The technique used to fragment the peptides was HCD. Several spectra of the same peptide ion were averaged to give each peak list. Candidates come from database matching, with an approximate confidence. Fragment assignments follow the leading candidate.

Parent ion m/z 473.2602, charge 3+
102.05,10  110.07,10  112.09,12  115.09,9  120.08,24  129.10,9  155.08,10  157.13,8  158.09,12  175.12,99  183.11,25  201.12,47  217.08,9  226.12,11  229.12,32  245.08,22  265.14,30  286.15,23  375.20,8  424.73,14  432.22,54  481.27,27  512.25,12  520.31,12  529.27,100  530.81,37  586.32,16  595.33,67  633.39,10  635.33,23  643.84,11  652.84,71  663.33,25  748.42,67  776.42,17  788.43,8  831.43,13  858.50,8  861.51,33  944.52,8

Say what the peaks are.
175.12 [y1 +R], 375.20 [y3 +AE], 432.22 [y4 +G], 529.27 [y5 +P], 265.14 [y5++], 595.33 [y11++], 652.84 [y12++ +D], 229.12 [b2 +LD], 663.33 [b6], 776.42 [b7 +L], 158.09 [y1-NH3], 286.15 [y2-H2O], 512.25 [y5-NH3], 586.32 [y11-H2O++], 643.84 [y12-H2O++], 201.12 [a2], 635.33 [a6], 748.42 [a7], 155.08 [int. PG], 226.12 [int. PGA], 102.05 [immonium E], 112.09 [immonium R-NH3]

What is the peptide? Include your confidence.
1. LDEVIALLPGAER + a sodium ion in place of a proton (+21.982 Da) (site open), probability 99%

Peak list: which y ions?
y1, y3, y4, y5, y11 and y12.